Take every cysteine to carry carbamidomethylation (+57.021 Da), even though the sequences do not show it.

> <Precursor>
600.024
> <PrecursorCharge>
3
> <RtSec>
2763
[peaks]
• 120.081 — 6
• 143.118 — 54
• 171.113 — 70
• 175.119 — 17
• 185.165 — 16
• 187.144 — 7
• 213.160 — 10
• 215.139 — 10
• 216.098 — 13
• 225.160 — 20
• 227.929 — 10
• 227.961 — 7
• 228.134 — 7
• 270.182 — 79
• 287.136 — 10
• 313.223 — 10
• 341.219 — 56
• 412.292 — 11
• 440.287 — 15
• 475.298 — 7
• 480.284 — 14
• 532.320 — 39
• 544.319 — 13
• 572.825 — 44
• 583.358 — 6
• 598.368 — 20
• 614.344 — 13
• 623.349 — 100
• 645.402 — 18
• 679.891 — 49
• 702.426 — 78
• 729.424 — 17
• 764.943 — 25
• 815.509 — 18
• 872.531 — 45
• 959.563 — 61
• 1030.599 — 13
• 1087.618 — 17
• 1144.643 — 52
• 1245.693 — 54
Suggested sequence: GLVAVITGGASGLGLGTAKR [99%]
Modified residues: none; Molecular formula: C78H140N24O24; Calculated monoisotopic mass: 1797.0472 Da; Share of listed intensity explained: 94%; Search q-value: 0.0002; Precursor neutral mass: 1797.050 Da; Order taken from the database: G1-L2, T17-K19
Identified fragments: y1 at 175.119, y4 at 475.298, y5 at 532.320, y6 at 645.402, y7 at 702.426, y8 at 815.509, y9 at 872.531, y10 at 959.563, y10^2 at 480.284, y11 at 1030.599, y12 at 1087.618, y12^2 at 544.319, y13 at 1144.643, y13^2 at 572.825, y14 at 1245.693, y14^2 at 623.349, y15^2 at 679.891, y16^2 at 729.424, y17^2 at 764.943, b2 at 171.113, b3 at 270.182, b4 at 341.219, b5 at 440.287, y14-18^2 at 614.344, a2 at 143.118, a4 at 313.223, a5 at 412.292, internal-LV-28 at 185.165, internal-IT-28 at 187.144, internal-LV at 213.160, internal-IT at 215.139, internal-TGG at 216.098, internal-GLG at 228.134, internal-TGGA at 287.136

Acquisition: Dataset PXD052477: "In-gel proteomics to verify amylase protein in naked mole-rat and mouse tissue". Species in the dataset: Mus musculus and Heterocephalus glaber. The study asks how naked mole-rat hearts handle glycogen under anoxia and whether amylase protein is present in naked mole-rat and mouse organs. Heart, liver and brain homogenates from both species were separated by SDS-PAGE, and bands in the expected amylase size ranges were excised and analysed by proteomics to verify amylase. Recorded for this sample: extract: in-gel tryptic digest. Protein digestion was performed with trypsin. Fragment spectra were generated by HCD and measured on Orbitrap Exploris 480.